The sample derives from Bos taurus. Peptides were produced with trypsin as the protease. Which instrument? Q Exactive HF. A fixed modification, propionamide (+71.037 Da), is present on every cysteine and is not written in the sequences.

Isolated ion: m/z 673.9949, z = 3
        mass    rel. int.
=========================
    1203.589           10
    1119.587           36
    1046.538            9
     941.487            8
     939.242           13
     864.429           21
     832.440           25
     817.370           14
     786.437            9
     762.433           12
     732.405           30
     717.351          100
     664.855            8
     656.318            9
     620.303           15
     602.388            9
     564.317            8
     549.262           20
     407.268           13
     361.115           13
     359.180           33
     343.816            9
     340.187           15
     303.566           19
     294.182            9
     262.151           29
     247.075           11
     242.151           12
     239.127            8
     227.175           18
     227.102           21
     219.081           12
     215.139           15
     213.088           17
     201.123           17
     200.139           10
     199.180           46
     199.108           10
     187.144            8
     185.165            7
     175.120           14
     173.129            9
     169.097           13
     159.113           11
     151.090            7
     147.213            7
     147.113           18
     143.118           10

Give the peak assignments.
717.351 [y7], 359.180 [y7++], 262.151 [y2], 864.429 [y8], 549.262 [y5], 340.187 [LEP internal], 620.303 [y6], 817.370 [b7], 175.120 [y1], 361.115 [b3], 219.081 [a2], 247.075 [b2], 1203.589 [y11]

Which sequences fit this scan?
#1 DMNLTLEPEIFPAATDSR [0.99]

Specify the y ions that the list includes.
y1, y2, y5, y6, y7, y8 and y11.